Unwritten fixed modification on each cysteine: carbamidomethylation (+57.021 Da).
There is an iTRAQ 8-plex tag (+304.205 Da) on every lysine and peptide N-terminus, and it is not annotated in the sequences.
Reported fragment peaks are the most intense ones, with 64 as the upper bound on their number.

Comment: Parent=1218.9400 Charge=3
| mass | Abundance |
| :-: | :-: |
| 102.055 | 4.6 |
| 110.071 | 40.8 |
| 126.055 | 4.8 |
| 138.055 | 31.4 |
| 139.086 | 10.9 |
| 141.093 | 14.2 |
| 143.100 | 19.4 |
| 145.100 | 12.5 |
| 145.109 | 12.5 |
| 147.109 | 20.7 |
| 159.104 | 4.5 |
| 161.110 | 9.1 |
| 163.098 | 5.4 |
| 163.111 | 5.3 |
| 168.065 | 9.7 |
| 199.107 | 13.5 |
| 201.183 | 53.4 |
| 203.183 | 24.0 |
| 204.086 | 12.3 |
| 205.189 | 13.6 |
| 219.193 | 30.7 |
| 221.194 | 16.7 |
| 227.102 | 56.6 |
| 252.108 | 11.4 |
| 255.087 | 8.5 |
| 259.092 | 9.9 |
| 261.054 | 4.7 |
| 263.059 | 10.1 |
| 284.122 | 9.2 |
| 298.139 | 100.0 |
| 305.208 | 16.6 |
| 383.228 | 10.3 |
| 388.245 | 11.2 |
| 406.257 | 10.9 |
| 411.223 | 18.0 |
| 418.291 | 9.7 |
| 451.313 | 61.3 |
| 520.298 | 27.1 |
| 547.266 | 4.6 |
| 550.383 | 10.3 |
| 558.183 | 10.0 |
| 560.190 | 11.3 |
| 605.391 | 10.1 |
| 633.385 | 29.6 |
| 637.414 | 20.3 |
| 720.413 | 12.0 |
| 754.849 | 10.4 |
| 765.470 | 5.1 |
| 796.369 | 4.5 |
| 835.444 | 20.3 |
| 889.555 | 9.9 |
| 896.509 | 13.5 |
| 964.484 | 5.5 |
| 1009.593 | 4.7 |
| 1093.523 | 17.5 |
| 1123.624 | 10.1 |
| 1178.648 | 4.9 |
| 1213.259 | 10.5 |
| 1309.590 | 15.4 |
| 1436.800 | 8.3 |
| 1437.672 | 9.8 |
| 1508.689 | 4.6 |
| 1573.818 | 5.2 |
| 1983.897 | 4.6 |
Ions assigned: {"y1": 451.313, "y2": 550.383, "y3": 637.414, "y4": 765.470, "y5": 896.509, "y6": 1009.593, "y7": 1123.624, "y11": 1573.818, "b1": 406.257, "b2": 520.298, "b3": 633.385, "b4": 720.413, "b5": 835.444, "b6": 964.484, "b7": 1093.523, "b9": 1309.590, "b10": 1437.672, "b11": 1508.689, "a3": 605.391, "p-NH3+++": 1213.259, "imm. E": 102.055, "imm. H": 110.071, "tag ion": 305.208}
First choice: TNISDEESEQATEMLVHNAQNLMQSVK (very high)
Modified residues: only the fixed ones
Calculated monoisotopic mass: 3653.8126 Da
Precursor mass error: -4.0 ppm
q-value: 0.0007
Source protein: Vinculin (VCL, P18206)
Organism: Homo sapiens
Order not fixed by the main ion series: S8-E9, T12-V16, H17-Q20

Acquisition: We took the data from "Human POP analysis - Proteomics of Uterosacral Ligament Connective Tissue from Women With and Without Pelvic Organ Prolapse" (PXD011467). Species of origin: Homo sapiens. Sample details: material: uterosacral ligament connective tissue. The sample was digested using trypsin. Source instrument: Q Exactive.